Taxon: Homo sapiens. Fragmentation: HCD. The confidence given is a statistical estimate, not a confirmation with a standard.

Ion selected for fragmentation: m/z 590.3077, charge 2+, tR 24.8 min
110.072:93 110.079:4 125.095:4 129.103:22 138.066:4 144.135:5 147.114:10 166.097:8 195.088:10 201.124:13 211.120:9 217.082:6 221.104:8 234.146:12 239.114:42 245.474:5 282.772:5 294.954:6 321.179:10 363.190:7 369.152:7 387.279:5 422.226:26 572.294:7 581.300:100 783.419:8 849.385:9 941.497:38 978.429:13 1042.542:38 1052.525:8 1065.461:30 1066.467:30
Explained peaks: 581.300 prec-H2O++, 110.072 imm H, 239.114 b2, 1042.542 y10, 941.497 y9, 422.226 y4, 129.103 y1-H2O, 234.146 y2, 147.114 y1, 321.179 y3, 211.120 a2, 221.104 b2-H2O, 783.419 y7
Possible identities:
- HTSATFLTSSK - 99%
Chemical formula: C51H82N14O18
Error: +6.5 ppm
Source protein: Uncharacterized protein C1orf105 (C1orf105, O95561)
Protein's organism: Homo sapiens
Observed mass: 1178.601 Da
Stretches of unproven order: S3-A4, T5-L7